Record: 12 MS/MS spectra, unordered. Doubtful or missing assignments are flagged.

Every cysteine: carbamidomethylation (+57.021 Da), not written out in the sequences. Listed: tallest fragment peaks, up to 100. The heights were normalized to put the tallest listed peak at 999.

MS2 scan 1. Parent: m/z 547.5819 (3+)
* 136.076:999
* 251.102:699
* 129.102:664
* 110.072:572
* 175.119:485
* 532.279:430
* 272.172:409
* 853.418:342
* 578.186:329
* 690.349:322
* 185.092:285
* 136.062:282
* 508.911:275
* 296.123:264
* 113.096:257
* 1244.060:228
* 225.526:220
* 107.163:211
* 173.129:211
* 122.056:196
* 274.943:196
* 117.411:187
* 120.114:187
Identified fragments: none made
Top candidate: no reliable match

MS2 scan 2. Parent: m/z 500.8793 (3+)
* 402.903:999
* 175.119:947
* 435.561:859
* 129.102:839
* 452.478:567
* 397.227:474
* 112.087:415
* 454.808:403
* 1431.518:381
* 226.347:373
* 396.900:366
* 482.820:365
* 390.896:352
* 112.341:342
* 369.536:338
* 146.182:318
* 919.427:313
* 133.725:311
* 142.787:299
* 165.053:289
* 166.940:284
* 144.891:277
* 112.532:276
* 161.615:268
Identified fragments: none made
Top candidate: unidentified

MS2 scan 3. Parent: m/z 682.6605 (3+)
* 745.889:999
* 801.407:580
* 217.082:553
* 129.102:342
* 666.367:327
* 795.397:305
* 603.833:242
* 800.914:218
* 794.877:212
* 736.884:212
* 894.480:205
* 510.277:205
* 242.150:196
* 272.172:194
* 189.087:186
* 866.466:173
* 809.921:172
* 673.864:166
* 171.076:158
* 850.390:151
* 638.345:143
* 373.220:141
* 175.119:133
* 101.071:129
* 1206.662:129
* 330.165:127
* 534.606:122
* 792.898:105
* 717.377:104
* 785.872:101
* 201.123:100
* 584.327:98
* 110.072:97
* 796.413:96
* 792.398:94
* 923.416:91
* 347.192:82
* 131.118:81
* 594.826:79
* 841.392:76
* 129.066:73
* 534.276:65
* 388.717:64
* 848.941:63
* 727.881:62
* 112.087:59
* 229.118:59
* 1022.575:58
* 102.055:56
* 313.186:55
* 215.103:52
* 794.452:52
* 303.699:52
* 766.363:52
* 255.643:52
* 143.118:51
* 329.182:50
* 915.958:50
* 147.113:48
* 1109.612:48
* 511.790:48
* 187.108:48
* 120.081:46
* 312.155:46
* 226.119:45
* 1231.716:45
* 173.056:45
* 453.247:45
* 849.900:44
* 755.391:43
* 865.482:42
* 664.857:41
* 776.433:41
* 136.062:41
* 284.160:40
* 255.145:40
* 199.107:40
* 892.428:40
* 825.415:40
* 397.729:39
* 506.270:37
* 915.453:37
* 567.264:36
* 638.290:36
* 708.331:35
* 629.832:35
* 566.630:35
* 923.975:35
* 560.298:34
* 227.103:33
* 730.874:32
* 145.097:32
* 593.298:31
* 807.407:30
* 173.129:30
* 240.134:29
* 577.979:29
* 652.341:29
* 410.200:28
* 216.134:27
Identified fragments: 101.071 (immonium Q); 102.055 (immonium E); 110.072 (immonium H); 112.087 (immonium R-NH3); 175.119 (y1); 189.087 (a2); 199.107 (internal-TP); 201.123 (internal-DL-CO); 216.134 (internal-SK); 217.082 (b2); 229.118 (internal-DL); 242.150 (internal-LQ); 255.145 (y2-NH3); 255.643 (y4²⁺); 272.172 (y2); 312.155 (b3-H2O); 313.186 (internal-PSK); 330.165 (b3); 373.220 (y3); 510.277 (y4); 511.790 (y9²⁺); 594.826 (y11-H2O²⁺); 603.833 (y11²⁺); 638.345 (y12-H3PO4²⁺); 666.367 (y6); 673.864 (y13-H3PO4²⁺); 717.377 (y14-H3PO4²⁺); 745.889 (y15-H3PO4²⁺); 766.363 (y14²⁺); 785.872 (y15-H2O²⁺); 794.877 (y15²⁺); 809.921 (y16-H3PO4²⁺); 849.900 (y16-H2O²⁺); 850.390 (y16-NH3²⁺); 866.466 (y17-H3PO4²⁺); 894.480 (y8); 915.453 (y17²⁺); 915.958 (y17²⁺ 13C); 923.975 (y18-H3PO4²⁺); 1022.575 (y9); 1109.612 (y10); 1206.662 (y11)
Top candidate: TDLQGSAS(+79.97)PSKVEGVHTPR
Reliability: very high, 99%
Competing matches: -

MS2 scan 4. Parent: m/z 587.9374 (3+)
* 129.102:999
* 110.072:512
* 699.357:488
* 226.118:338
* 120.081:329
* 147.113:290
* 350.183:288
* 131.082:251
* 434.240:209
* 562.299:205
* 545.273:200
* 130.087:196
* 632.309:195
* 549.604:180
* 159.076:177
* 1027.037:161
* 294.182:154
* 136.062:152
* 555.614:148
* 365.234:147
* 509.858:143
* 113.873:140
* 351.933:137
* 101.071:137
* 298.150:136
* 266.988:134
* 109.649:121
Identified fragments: 101.071 (immonium Q); 110.072 (immonium H); 120.081 (immonium F); 129.102 (y1-H2O); 130.087 (y1-NH3); 131.082 (a2); 147.113 (y1); 159.076 (b2); 294.182 (y2); 350.183 (y6-H3PO4²⁺); 434.240 (y4-H3PO4); 545.273 (b6); 562.299 (y5-H3PO4); 632.309 (b7); 699.357 (y6-H3PO4)
Top candidate: SANKSGSSFVHQAS(+79.97)FK
Reliability: very high, 98%
Competing matches: -

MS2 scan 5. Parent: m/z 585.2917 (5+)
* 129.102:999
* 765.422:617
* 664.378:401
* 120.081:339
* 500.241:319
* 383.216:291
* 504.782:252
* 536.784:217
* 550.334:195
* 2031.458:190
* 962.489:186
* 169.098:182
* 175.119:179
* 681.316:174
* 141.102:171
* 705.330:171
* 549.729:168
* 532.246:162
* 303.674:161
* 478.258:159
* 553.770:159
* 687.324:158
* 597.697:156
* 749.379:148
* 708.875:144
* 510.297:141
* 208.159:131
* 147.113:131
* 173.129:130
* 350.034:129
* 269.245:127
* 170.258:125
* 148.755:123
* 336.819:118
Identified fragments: none made
Top candidate: not identified

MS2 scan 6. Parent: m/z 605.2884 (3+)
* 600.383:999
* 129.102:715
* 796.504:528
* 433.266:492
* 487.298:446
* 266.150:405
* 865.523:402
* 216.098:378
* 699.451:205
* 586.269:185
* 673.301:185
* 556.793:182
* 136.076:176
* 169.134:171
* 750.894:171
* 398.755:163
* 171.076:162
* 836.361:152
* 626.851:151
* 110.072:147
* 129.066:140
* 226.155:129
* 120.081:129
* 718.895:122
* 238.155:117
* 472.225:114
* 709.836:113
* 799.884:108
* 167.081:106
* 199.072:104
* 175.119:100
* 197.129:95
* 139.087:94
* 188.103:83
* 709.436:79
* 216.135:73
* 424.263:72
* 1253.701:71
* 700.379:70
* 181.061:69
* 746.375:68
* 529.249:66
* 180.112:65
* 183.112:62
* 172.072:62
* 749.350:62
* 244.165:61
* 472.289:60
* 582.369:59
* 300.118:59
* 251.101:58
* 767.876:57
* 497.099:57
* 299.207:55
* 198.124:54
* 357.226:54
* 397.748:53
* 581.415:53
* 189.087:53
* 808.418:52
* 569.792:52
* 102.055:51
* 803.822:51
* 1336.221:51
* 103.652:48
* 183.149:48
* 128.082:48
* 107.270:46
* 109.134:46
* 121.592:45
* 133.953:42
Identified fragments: none made
Top candidate: unidentified

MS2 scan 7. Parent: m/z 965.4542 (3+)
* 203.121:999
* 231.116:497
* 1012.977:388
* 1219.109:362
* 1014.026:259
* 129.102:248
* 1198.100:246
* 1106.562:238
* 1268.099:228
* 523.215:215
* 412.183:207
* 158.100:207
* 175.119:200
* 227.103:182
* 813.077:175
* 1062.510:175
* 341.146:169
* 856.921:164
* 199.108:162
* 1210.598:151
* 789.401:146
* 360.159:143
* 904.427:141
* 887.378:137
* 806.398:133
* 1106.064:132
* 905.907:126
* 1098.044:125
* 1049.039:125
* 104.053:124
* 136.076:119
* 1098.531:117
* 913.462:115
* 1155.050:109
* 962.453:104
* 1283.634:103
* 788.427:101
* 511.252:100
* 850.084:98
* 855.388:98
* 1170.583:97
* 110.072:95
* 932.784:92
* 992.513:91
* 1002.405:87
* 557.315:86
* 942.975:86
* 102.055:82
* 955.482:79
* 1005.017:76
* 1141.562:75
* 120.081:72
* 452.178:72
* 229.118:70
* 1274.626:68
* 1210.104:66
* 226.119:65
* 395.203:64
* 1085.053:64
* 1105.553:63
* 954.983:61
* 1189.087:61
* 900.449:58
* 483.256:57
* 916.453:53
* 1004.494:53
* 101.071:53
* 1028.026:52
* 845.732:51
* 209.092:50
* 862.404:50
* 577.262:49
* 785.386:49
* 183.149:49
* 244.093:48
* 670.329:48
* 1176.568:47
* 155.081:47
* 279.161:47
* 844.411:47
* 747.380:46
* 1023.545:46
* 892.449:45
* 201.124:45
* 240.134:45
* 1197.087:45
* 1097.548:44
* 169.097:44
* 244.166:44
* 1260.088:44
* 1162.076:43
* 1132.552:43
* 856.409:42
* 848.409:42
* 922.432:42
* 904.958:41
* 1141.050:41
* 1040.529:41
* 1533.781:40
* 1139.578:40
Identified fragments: 102.055 (immonium E); 104.053 (immonium M); 136.076 (immonium Y); 175.119 (y1); 199.108 (internal-TP); 201.124 (internal-VT); 203.121 (a2); 209.092 (internal-EP-H2O); 227.103 (internal-EP); 229.118 (internal-VE); 231.116 (b2); 244.093 (internal-EN); 279.161 (y4²⁺); 341.146 (internal-PEN); 360.159 (b3); 395.203 (y6-H3PO4²⁺); 412.183 (internal-PENA); 511.252 (internal-PENAV); 557.315 (y4); 789.401 (y6-H3PO4); 806.398 (y13-H3PO4²⁺); 845.732 (y21³⁺); 855.388 (y13²⁺); 856.921 (y14-H3PO4²⁺); 887.378 (y6); 904.427 (y7-H3PO4); 905.907 (y14²⁺); 913.462 (y15-H3PO4²⁺); 962.453 (y15²⁺); 1002.405 (y7); 1004.494 (b18²⁺); 1012.977 (y16²⁺); 1049.039 (y18-H3PO4²⁺); 1062.510 (y17²⁺); 1106.064 (y19-H3PO4²⁺); 1106.562 (y19-H3PO4²⁺ 13C); 1155.050 (y19²⁺); 1170.583 (y20-H3PO4²⁺); 1219.109 (y21-H3PO4²⁺); 1268.099 (y21²⁺); 1283.634 (y22-H3PO4²⁺)
Top candidate: MVEPENAVTITPLRPEDDYS(+79.97)PRER
Reliability: very high, 99%
Competing matches: -

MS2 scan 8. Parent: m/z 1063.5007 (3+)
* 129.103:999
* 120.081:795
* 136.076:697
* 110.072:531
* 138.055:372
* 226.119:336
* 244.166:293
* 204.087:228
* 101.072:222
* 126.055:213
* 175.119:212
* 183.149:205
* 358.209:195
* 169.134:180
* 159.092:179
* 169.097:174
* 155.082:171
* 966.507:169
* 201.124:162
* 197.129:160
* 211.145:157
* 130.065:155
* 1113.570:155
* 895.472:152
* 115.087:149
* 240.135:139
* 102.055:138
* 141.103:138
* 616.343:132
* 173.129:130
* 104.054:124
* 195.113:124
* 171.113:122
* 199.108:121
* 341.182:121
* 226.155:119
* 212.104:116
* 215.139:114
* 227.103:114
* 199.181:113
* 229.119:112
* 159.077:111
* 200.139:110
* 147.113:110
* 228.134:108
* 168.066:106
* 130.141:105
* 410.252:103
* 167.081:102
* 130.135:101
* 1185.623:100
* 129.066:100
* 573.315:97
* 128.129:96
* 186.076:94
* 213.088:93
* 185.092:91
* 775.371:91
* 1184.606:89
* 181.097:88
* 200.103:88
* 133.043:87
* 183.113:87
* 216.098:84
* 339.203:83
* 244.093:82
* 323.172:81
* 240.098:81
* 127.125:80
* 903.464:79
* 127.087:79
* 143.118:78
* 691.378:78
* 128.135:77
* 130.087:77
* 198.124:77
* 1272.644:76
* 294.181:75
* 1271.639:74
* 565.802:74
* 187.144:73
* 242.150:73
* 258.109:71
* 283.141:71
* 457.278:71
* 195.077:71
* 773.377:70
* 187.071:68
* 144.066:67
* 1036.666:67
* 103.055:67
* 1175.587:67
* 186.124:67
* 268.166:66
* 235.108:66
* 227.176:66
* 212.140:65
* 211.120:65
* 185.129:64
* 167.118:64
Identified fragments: 101.072 (immonium Q); 104.054 (immonium M); 120.081 (immonium F); 129.103 (y1-H2O); 130.087 (y1-NH3); 136.076 (immonium Y); 147.113 (y1); 211.120 (b2-NH3); 226.155 (y2-H2O); 244.166 (y2); 341.182 (y3-NH3); 358.209 (y3); 410.252 (b4-H3PO4); 457.278 (y4); 565.802 (b10-H3PO4²⁺); 573.315 (b5-H3PO4); 691.378 (y6); 775.371 (b7-H3PO4); 895.472 (y8); 903.464 (b8-H3PO4); 966.507 (y9); 1113.570 (y10); 1184.606 (y11); 1185.623 (y11 13C); 1271.639 (y12); 1272.644 (y12 13C)
Top candidate: ARLS(+79.97)YSDKNLIDSMDQSAFAGFSFVNPK
Reliability: moderate, 70%
Competing matches: ARLSYS(+79.97)DKNLIDSMDQSAFAGFSFVNPK [very low, 25%]
Same sequence; the site is what is uncertain.

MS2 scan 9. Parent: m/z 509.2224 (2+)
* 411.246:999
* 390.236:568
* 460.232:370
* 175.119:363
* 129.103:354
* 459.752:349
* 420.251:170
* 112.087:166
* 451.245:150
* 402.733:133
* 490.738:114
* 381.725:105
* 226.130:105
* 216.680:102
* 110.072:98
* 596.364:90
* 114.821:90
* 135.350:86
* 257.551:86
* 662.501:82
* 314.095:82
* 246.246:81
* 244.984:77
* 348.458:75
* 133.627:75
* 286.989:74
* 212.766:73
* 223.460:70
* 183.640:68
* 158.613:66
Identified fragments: none made
Top candidate: not identified

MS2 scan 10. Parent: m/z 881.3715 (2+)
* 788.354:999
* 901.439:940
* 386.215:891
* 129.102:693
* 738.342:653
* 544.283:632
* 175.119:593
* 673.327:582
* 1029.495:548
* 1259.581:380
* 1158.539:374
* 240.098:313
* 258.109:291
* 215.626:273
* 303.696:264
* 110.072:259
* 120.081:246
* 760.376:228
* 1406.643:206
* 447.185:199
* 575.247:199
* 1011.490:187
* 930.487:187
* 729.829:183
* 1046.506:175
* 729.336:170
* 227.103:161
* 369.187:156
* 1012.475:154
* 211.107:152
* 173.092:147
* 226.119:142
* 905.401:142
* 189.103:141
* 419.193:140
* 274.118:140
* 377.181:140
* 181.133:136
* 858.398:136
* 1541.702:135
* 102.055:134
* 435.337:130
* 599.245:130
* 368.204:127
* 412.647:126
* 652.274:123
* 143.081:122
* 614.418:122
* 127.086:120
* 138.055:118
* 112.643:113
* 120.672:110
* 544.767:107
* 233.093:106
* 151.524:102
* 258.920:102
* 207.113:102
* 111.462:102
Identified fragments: 102.055 (immonium E); 120.081 (immonium F); 175.119 (y1); 258.109 (b3-H3PO4); 368.204 (y3-H2O); 369.187 (y3-NH3); 386.215 (y3); 544.283 (y5); 673.327 (y6); 738.342 (y13-H3PO4²⁺); 788.354 (y7); 901.439 (y8); 1011.490 (y9-H2O); 1012.475 (y9-NH3); 1029.495 (y9); 1158.539 (y10); 1259.581 (y11); 1406.643 (y12)
Top candidate: TSS(+79.97)FTEQLDEGTPNR
Reliability: low, 45%
Competing matches: TS(+79.97)SFTEQLDEGTPNR [low, 40%]; T(+79.97)SSFTEQLDEGTPNR [very low, 10%]
Same sequence; the site is what is uncertain.

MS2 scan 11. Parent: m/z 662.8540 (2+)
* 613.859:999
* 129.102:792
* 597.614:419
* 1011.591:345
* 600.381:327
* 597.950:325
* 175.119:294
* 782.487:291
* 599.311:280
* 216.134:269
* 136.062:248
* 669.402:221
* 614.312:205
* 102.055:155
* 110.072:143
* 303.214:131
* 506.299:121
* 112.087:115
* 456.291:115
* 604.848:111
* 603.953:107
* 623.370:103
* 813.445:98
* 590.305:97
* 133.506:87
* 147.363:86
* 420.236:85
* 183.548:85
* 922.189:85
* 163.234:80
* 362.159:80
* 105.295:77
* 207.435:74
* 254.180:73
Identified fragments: 112.087 (immonium R-NH3); 175.119 (y1); 216.134 (b2); 303.214 (y2); 506.299 (y9-H3PO4²⁺); 600.381 (y5); 613.859 (p-H3PO4²⁺); 669.402 (y6-H3PO4); 782.487 (y7-H3PO4); 1011.591 (y9-H3PO4)
Top candidate: SKTQLS(+79.97)PSIKR
Reliability: very high, 98%
Competing matches: -

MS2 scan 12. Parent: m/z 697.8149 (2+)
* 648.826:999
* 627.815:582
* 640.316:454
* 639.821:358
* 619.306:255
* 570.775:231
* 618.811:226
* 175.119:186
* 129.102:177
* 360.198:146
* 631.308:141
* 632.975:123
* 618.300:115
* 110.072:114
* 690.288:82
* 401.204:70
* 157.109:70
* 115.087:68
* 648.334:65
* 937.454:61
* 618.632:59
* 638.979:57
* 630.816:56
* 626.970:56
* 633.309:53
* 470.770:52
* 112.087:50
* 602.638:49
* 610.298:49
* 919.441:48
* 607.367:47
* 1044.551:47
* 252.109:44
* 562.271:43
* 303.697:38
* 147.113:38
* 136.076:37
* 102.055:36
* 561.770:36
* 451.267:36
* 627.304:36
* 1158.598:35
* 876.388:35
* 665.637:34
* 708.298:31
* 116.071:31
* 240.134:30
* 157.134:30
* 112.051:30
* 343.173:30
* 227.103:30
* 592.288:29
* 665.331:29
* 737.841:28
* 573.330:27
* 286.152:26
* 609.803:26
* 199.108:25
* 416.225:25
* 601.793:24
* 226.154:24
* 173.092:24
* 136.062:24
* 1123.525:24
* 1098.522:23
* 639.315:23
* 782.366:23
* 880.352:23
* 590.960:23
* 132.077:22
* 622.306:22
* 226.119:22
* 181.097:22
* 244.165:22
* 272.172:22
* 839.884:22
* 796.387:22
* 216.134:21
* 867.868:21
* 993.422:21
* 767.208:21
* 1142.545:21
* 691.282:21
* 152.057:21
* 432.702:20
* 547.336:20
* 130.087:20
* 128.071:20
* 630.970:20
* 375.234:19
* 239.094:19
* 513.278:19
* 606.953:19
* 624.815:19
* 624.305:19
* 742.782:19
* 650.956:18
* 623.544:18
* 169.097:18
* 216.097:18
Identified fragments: 102.055 (immonium E); 112.087 (immonium R-NH3); 136.076 (immonium Y); 157.109 (y1-H2O); 175.119 (y1); 286.152 (b2); 343.173 (b3); 451.267 (y3); 561.770 (b9-H3PO4²⁺); 562.271 (b9-H3PO4²⁺ 13C); 570.775 (y9-H3PO4²⁺); 607.367 (y4); 648.826 (p-H3PO4²⁺); 690.288 (b6-H3PO4); 691.282 (b6-H3PO4 13C)
Top candidate: REGS(+79.97)YDRYLR
Reliability: high, 95%
Competing matches: -

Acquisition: The sample is from Homo sapiens. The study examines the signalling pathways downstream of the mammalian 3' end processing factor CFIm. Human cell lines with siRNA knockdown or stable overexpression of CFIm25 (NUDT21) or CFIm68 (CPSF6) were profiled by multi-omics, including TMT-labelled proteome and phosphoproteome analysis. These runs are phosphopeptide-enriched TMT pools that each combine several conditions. Measured on Q Exactive HF.